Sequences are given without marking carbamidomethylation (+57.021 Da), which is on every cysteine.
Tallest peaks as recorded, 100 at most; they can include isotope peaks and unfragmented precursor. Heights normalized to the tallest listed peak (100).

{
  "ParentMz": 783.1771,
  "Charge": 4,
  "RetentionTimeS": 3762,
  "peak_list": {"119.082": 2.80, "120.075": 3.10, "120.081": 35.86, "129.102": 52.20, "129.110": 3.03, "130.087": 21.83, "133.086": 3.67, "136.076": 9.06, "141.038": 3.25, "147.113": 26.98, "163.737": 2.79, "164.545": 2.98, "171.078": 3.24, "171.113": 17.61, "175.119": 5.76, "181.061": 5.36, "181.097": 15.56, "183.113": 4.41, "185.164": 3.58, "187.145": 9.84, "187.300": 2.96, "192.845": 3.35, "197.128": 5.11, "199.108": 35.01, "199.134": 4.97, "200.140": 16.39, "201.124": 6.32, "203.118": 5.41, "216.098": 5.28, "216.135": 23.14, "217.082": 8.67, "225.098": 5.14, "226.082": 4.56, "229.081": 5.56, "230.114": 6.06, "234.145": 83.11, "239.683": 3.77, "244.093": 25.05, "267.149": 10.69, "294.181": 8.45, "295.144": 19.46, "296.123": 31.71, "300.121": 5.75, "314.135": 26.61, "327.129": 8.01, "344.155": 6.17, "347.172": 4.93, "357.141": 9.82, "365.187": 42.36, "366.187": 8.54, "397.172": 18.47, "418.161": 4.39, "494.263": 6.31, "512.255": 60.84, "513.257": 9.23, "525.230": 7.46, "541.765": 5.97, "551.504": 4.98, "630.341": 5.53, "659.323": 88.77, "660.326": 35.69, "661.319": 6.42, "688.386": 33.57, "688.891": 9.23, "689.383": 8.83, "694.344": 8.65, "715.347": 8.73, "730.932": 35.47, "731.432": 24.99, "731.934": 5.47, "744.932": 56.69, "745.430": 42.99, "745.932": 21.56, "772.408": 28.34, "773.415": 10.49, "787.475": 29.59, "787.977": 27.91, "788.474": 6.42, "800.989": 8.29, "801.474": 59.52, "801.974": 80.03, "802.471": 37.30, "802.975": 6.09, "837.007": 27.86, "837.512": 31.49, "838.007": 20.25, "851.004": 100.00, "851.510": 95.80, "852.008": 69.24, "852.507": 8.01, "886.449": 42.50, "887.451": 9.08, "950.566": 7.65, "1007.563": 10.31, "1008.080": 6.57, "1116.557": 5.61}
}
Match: TIVRFNRPFLMIIVPTDTQNIFFMSK via the M+1 peak
How sure: high, 90%
Modifications: none
Formula: C146H230N36O36S2
Taxon: Homo sapiens
Neutral mass: 3128.679 Da (M+1 peak)
Residues whose order the peaks leave open: T1-M11, P15-D17, T18-Q19
Peak annotations: 851.004 -> b14++, 851.510 -> b14++ 13C, 659.323 -> y5, 234.145 -> y2, 801.974 -> b13++ 13C, 852.008 -> b14++ 13C2, 512.255 -> y4, 801.474 -> b13++, 744.932 -> b12++, 129.102 -> y1-H2O, 745.430 -> b12++ 13C, 886.449 -> y7, 365.187 -> y3, 802.471 -> b13++ 13C2, 120.081 -> imm F, 660.326 -> y5 13C, 199.108 -> internal-PT, 688.386 -> b11++, 296.123 -> internal-PTD-H2O, 772.408 -> y6, 147.113 -> y1, 314.135 -> internal-PTD, 216.135 -> y2-H2O, 130.087 -> y1-NH3, 745.932 -> b12++ 13C2, 295.144 -> internal-FF, 171.113 -> internal-PT-CO, 181.097 -> internal-PT-H2O, 267.149 -> internal-FF-CO, 773.415 -> y6 13C, 1007.563 -> b17++, 187.145 -> a2, 513.257 -> y4 13C, 688.891 -> b11++ 13C, 887.451 -> y7 13C, 217.082 -> internal-TD, 366.187 -> y3 13C, 852.507 -> b14++ 13C3, 344.155 -> internal-TQN, 802.975 -> b13++ 13C3, 230.114 -> internal-TQ, 197.128 -> b2-H2O, 347.172 -> y3-H2O

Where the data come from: The sample was prepared from Homo sapiens. Enzymatic digestion was performed using trypsin. Fragmentation used: HCD.